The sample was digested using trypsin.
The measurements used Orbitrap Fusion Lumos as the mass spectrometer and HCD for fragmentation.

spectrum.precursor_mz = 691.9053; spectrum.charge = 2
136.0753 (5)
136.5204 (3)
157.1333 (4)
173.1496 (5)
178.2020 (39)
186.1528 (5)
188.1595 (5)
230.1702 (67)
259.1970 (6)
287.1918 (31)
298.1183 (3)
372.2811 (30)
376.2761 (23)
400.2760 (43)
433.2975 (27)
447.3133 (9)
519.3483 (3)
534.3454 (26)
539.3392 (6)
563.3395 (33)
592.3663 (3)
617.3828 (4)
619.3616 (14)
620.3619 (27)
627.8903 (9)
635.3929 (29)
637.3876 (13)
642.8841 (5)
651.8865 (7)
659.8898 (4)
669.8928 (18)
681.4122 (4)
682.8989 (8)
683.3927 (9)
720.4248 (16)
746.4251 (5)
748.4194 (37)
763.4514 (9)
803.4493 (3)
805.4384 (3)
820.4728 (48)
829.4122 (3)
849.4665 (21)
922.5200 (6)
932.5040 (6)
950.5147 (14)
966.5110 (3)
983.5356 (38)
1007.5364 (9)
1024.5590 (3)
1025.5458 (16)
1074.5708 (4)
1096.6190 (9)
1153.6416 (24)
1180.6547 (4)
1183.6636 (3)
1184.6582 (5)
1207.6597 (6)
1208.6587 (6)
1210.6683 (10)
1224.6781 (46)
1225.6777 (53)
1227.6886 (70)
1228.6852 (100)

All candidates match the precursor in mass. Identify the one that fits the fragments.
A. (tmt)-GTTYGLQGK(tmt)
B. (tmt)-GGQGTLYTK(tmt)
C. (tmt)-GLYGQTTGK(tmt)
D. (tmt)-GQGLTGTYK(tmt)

C

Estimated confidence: firm
Peak labels:
376.28: y1
433.30: y2
534.35: y3
635.39: y4
763.45: y5
820.47: y6
983.54: y7
1096.62: y8
287.19: b1
400.28: b2
563.34: b3
620.36: b4
748.42: b5
849.47: b6
950.51: b7
1007.54: b8
617.38: y4-H2O
746.43: y5-NH3
803.45: y6-NH3
966.51: y7-NH3
932.50: b7-H2O
259.20: a1
372.28: a2
592.37: a4
720.42: a5
922.52: a7
682.90: prec-H2O++
683.39: prec-NH3++
136.08: imm Y
230.17: tag ion